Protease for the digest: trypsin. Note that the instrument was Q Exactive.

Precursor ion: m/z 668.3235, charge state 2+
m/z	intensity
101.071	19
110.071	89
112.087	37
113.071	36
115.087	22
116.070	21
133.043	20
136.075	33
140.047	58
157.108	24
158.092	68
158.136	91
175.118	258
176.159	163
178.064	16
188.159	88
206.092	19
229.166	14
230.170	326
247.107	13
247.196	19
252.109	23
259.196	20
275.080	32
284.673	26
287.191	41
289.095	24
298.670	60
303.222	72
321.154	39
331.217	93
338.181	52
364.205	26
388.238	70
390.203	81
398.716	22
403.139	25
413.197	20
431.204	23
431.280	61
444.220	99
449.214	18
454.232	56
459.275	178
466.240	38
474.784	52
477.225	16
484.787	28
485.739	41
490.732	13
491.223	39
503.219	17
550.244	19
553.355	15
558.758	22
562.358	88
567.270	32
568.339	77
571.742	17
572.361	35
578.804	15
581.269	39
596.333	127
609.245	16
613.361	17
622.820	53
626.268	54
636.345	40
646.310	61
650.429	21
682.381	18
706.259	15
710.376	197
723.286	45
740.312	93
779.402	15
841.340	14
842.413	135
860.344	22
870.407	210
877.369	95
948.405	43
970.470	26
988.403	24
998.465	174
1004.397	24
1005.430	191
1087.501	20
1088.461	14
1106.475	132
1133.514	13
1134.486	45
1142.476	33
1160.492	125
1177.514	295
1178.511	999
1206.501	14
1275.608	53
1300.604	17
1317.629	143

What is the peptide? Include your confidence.
* [TMT6plex]-TGAHNC[Carbamidomethyl]QYR, 0.99

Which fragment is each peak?
y1 +R at 175.118, y2 +Y at 338.181, y3 +Q at 466.240, y4 +C[Carbamidomethyl] at 626.268, y5 +N at 740.312, y6 +H at 877.369, y7 +A at 948.405, y8 +G at 1005.430, y8++ at 503.219, b1 +[TMT6plex]-T at 331.217, b2 +G at 388.238, b3 +A at 459.275, b4 +H at 596.333, b4++ at 298.670, b5 +N at 710.376, b6 +C[Carbamidomethyl] at 870.407, b7 +Q at 998.465, b8++ +Y at 581.269, y1-H2O at 157.108, y1-NH3 at 158.092, y2-NH3 at 321.154, y3-NH3 at 449.214, y4-NH3 at 609.245, y5-NH3 at 723.286, y6-NH3 at 860.344, y8-NH3 at 988.403, b7-H2O++ at 490.732, b7-NH3++ at 491.223, a1 at 303.222, a3 at 431.280, a4 at 568.339, a5 at 682.381, a6 at 842.413, a7 at 970.470, int. NC[Carbamidomethyl]Q at 403.139, immonium Q at 101.071, immonium H at 110.071, immonium R-NH3 at 112.087, immonium C(cam) at 133.043, immonium Y at 136.075, tag ion at 230.170